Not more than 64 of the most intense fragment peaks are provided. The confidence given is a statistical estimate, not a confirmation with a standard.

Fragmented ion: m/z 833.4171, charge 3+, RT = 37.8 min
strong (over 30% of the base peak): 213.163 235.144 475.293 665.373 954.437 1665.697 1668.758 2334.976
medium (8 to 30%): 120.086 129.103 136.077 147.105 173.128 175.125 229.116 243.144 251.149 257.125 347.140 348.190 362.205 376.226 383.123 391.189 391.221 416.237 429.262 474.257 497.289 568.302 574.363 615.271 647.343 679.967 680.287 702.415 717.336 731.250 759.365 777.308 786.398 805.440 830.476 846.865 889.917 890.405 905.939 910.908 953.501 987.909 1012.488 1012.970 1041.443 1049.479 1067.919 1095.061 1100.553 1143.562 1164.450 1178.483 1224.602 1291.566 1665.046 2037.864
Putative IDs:
1. LVYVVQQPGAQQHFAS(+79.97)PPPQAR (0.90)
Modifications: phosphorylation on S16
Molecular formula: C110H169N32O33P
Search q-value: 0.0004
Precursor neutral mass: 2497.229 Da
Order not fixed by the main ion series: L1-V2, P8-S16, P17-R22
Labelled peaks: y6 (665.373) | y15 (1668.758) | b4 (475.293) | y17-NH3++ (954.437) | b2 (213.163) | y16-H2O++ (889.917) | y18++ (1012.488) | b3 (376.226) | y8-H3PO4 (805.440) | b7 (830.476) | y16-NH3++ (890.405) | b5 (574.363) | b6 (702.415) | imm Y (136.077) | internal-GAQ (257.125) | y20++ (1143.562)

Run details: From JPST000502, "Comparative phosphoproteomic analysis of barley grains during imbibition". Sample details: organism: Hordeum vulgare; strain: Golden Promise; material: embryo; extract: phosphopeptide enrichment (HAMMOC, titania). Proteins were digested with trypsin. Data acquired on TripleTOF 5600.